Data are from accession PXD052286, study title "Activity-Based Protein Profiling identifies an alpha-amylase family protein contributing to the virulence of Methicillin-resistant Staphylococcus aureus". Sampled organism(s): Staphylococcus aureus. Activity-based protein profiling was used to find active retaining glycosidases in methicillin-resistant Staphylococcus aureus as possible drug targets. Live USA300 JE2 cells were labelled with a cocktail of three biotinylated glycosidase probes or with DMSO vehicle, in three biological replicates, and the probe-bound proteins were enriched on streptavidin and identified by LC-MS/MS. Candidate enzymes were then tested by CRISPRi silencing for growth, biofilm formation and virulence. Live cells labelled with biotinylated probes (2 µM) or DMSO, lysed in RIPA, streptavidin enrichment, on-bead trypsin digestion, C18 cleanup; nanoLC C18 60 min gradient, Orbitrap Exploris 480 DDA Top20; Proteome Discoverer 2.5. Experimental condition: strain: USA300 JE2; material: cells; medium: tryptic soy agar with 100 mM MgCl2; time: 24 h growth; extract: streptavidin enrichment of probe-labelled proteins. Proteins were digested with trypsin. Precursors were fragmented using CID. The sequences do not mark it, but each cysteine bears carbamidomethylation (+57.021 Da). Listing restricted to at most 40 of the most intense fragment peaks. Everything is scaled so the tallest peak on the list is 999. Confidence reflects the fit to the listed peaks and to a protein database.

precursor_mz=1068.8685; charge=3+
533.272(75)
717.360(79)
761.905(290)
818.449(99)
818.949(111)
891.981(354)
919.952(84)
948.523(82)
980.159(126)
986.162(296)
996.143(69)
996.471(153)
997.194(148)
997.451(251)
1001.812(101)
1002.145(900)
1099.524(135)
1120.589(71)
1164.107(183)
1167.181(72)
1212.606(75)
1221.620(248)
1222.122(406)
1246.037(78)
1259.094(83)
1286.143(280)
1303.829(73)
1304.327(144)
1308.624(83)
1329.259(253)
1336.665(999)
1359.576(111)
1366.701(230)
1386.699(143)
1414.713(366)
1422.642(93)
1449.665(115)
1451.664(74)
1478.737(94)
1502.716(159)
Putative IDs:
* TFQGVTEDSTNEIFLRPETAQGIFVNYK | 0.90
Formula: C144H218N36O47
Monoisotopic mass: 3203.5775 Da
Precursor error: +1.9 ppm
Bonds covered: 12 of 27
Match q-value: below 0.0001
Source protein: Glycine--tRNA ligase (glyQS, P67034)
Residues: 157-184
Measured neutral mass: 3203.584 Da
Residues the ladder does not order: T1-F2, G4-V5, T10-E12, P17-K28
Identified fragments:
  1366.701 y12
  761.905 y13^2 +R
  818.449 y14^2 +L
  891.981 y15^2 +F
  948.523 y16^2 +I
  1120.589 y19^2 +TNE
  1164.107 y20^2 +S
  1221.620 y21^2 +D
  1286.143 y22^2 +E
  1336.665 y23^2 +T
  1414.713 y25^2 +GV
  1478.737 y26^2 +Q
  986.162 y26^3
  533.272 b5
  1422.642 b13
  919.952 b16^2 +FLR
  1212.606 y21-H2O^2
  818.949 y14^2 13C
  1222.122 y21^2 13C